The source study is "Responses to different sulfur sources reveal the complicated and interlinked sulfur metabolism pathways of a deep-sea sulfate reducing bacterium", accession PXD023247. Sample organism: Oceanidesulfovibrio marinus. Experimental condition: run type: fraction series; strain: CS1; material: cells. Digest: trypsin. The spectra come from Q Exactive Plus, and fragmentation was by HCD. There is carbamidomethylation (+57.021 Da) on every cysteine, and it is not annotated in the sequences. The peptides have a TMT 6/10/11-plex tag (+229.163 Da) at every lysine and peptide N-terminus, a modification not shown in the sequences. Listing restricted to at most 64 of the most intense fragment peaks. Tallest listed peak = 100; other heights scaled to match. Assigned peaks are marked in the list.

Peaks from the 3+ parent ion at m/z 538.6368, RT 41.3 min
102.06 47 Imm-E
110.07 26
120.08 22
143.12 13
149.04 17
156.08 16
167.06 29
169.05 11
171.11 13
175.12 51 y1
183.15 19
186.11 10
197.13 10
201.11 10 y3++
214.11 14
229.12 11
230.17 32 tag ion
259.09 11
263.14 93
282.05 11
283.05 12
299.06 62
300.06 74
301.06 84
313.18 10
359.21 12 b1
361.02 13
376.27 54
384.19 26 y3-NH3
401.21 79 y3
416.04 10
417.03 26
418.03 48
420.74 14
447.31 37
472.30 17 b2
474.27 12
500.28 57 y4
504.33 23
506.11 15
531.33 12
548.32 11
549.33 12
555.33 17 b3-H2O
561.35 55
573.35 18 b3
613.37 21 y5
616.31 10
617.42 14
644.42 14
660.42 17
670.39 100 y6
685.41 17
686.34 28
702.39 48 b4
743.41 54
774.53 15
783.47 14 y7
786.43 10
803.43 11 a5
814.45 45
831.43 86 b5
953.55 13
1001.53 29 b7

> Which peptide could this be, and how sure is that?
ELTEELGIVPER
ID confidence: 99%
Another precursor seems to contribute: VEDLGPIVGGAK (3+), giving y1 376.27, y2 447.31, y3 504.33, y4 561.35, y5 660.42, b5 743.41, b7 953.55